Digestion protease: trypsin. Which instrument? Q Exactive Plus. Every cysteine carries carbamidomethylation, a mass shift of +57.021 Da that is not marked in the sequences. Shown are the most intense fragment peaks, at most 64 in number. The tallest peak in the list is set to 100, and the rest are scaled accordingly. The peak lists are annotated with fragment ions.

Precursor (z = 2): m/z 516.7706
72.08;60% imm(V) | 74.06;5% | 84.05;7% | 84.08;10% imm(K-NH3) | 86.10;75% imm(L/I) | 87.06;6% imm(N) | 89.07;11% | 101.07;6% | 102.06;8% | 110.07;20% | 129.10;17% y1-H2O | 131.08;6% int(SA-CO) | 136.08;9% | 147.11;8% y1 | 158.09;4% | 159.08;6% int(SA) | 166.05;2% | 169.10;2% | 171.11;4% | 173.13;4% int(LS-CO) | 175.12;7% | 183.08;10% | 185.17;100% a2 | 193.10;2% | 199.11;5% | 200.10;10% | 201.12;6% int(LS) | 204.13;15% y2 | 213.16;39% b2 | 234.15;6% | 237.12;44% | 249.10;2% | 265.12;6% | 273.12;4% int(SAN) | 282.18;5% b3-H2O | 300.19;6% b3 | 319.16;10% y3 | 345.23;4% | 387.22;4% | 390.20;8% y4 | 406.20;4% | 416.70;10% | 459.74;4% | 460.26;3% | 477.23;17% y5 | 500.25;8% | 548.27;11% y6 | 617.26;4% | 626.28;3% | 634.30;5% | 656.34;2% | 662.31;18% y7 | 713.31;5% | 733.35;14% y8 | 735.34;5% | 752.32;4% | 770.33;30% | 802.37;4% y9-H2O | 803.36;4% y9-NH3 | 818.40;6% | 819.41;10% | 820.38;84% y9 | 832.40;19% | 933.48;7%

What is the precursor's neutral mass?
1031.527 Da = 2 × (m/z − 1.00728).

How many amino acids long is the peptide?
Number of residues: 11.

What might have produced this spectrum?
{"VLSANASADGK": "very high"}